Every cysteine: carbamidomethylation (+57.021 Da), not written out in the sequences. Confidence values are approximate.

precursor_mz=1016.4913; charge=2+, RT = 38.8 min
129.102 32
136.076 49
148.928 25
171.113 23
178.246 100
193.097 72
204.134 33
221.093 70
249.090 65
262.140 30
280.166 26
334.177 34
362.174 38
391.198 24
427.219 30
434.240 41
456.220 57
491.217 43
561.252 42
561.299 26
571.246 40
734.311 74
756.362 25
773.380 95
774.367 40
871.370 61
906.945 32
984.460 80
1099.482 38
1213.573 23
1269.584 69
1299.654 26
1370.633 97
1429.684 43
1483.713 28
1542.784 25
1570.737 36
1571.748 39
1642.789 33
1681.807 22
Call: GYLGASLTGLDLHYN[Deamidated]GHDK
Estimated confidence: 99%
Modifications: deamidation on N15
Chemical formula: C90H134N24O30
Calculated monoisotopic mass: 2030.9698 Da
Error: -0.8 ppm
Intensity explained: 53%
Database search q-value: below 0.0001
Residues whose order the peaks leave open: G1-Y2, G9-L10, G16-H17, D18-K19
Marked peaks: y2+ at 262.140, y4+ at 456.220, y5+ at 571.246, y6+ at 734.311, y7+ at 871.370, y8+ at 984.460, y9+ at 1099.482, y11+ at 1269.584, y12+ at 1370.633, y13+ at 1483.713, y14+ at 1570.737, b2+ at 221.093, b3+ at 334.177, b4+ at 391.198, y1-H2O+ at 129.102, a2+ at 193.097, internal LG at 171.113, imm(Y) at 136.076, y14+ 13C at 1571.748

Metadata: This one is from Prevotella intermedia ATCC 25611 = DSM 20706. The digest was prepared with trypsin. The data come from Orbitrap Fusion Lumos.